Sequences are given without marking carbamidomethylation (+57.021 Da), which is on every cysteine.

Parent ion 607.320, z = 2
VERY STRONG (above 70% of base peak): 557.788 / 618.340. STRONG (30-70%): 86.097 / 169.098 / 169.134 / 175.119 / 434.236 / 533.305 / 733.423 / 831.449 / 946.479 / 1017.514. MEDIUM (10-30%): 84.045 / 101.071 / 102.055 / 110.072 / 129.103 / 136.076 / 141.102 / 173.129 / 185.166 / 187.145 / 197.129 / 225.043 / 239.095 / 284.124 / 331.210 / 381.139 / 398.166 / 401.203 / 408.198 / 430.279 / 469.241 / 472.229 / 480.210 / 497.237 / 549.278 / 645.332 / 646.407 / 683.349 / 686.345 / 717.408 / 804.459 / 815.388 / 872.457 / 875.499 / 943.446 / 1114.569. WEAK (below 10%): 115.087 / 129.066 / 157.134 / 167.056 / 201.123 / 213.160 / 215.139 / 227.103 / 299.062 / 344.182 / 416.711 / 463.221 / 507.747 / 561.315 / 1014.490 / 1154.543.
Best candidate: VPADNVGMVGVR (confidence 0.99)
Modified residues: none
Formula: C51H88N16O16S
Calculated mass: 1212.6285 Da
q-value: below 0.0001
Protein match: CarD-like transcriptional regulator (FRAAL6525, Q0RBN6)
Species: Frankia alni
Residues whose order the peaks leave open: G10-V11
Marked peaks:
141.102  PA-CO internal
169.098  PA internal
169.134  a2
175.119  y1
197.129  b2
284.124  PAD internal
331.210  y3
398.166  PADN internal
430.279  y4
469.241  a5
480.210  b5-NH3
497.237  b5
549.278  y11-NH3++
557.788  y11++
561.315  y5
618.340  y6
717.408  y7
831.449  y8
946.479  y9
1017.514  y10
1114.569  y11

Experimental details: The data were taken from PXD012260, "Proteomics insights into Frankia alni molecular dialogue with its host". Origin (species): Frankia alni ACN14a. The sample: strain: ACN14a. The proteins underwent trypsin digestion. Instrument = Q Exactive.